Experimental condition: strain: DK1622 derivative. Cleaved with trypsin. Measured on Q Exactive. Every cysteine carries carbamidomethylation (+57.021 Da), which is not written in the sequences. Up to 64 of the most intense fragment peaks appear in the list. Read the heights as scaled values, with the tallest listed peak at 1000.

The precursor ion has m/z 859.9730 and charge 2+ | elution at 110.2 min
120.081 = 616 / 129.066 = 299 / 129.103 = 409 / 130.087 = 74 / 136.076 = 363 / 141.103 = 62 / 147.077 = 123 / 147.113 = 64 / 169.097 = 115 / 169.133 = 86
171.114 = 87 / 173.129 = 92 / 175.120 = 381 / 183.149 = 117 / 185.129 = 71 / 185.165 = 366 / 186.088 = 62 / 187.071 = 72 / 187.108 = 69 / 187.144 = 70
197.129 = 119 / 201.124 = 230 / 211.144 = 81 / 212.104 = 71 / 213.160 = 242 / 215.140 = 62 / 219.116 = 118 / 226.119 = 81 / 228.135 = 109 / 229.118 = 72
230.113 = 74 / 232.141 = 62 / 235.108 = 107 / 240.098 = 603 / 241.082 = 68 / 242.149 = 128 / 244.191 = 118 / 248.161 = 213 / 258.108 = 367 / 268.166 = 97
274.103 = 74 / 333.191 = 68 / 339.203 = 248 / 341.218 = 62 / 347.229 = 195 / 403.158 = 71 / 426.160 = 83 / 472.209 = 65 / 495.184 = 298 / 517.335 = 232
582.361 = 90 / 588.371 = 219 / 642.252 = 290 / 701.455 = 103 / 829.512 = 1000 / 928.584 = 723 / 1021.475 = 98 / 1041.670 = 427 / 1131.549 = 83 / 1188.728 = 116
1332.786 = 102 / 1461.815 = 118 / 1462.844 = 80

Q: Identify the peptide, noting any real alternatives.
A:
1) EQEGSFLVGALAGLVTK 0.99

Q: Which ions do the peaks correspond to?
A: 120.081 -> Imm-F, 129.066 -> int GA, 129.103 -> y1-H2O, 130.087 -> y1-NH3, 147.113 -> y1, 171.114 -> int GL, 173.129 -> int VT-CO, 185.129 -> int AL, 185.165 -> int LV-CO, 187.071 -> int EG, 201.124 -> int VT, 213.160 -> int LV, 228.135 -> int VGA, 230.113 -> a2, 235.108 -> int SF, 240.098 -> b2-H2O, 241.082 -> b2-NH3, 242.149 -> int GAL, 248.161 -> y2, 258.108 -> b2, 274.103 -> int EGS, 341.218 -> int LVGA, 347.229 -> y3, 426.160 -> b4-H2O, 517.335 -> y5, 588.371 -> y6, 701.455 -> y7, 829.512 -> y9, 928.584 -> y10, 1041.670 -> y11, 1188.728 -> y12, 1332.786 -> y14, 1461.815 -> y15

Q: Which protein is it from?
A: Lipoprotein, BMP family (MXAN_5711, Q1D0H4), residues 186 to 202.

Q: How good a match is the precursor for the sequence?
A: The m/z should be 859.9698 in theory, so the error is +3.7 ppm.